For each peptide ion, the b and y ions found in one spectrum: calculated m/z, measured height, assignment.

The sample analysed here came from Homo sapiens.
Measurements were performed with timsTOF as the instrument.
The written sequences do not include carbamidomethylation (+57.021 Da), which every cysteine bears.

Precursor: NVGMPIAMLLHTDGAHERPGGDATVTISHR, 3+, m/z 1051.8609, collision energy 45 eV
271.140(999) b(3)
884.495(644) y(8)
927.479(290) b(9)
988.980(580) y(19) 2+
1057.510(526) y(20) 2+
1171.062(387) b(23) 2+
1236.114(247) y(23) 2+
1271.633(612) y(24) 2+
1328.175(430) y(25) 2+
1378.186(698) b(27) 2+
1470.732(247) y(28) 2+

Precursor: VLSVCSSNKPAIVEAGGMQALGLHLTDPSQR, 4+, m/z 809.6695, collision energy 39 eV
300.192(390) b(3)
399.260(225) b(4)
477.244(865) y(8) 2+
487.262(518) y(4)
488.250(299) b(9) 2+
559.291(305) b(5)
572.295(621) b(11) 2+
602.289(725) y(5)
618.838(713) y(11) 2+
628.837(591) b(12) 2+
646.323(372) b(6)
654.357(670) y(12) 2+
703.337(323) y(6)
733.355(445) b(7)
742.893(396) b(14) 2+
778.411(566) b(15) 2+
812.417(299) y(15) 2+
816.421(999) y(7)
835.433(835) b(17) 2+
840.928(378) y(16) 2+
876.447(426) y(17) 2+
940.968(579) y(18) 2+
953.480(426) y(8)
975.493(152) b(9)
990.502(524) y(19) 2+
1000.501(335) b(20) 2+
1047.044(128) y(20) 2+
1066.564(542) y(9)
1072.546(195) b(10)
1123.585(329) y(10)
1131.089(560) y(22) 2+
1143.583(487) b(11)
1236.670(116) y(11)
1307.707(573) y(12)

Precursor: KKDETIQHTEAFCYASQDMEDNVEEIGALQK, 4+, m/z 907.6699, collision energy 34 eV
459.293(425) y(4)
516.314(999) y(5)
550.801(666) y(10) 2+
608.314(333) y(11) 2+
629.398(724) y(6)
715.398(608) b(6)
887.483(450) y(8)
903.415(716) y(16) 2+
911.925(575) b(15) 2+
955.441(475) b(16) 2+
1100.595(117) y(10)
1264.539(774) b(21) 2+
1371.094(366) b(23) 2+

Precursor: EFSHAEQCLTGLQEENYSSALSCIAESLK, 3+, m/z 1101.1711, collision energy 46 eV
572.246(571) b(5)
820.423(510) y(7)
907.455(612) y(8)
937.405(469) b(16) 2+
1020.539(999) y(9)

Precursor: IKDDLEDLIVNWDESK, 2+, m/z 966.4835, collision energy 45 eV
357.213(752) b(3)
472.240(400) b(4)
478.214(694) y(4)
585.324(776) b(5)
664.294(635) y(5)
714.367(964) b(6)
778.337(764) y(6)
829.394(294) b(7)
877.405(341) y(7)
942.478(729) b(8)
990.489(341) y(8)
1055.562(694) b(9)
1103.573(447) y(9)
1154.630(423) b(10)
1218.600(999) y(10)
1268.673(282) b(11)
1454.753(106) b(12)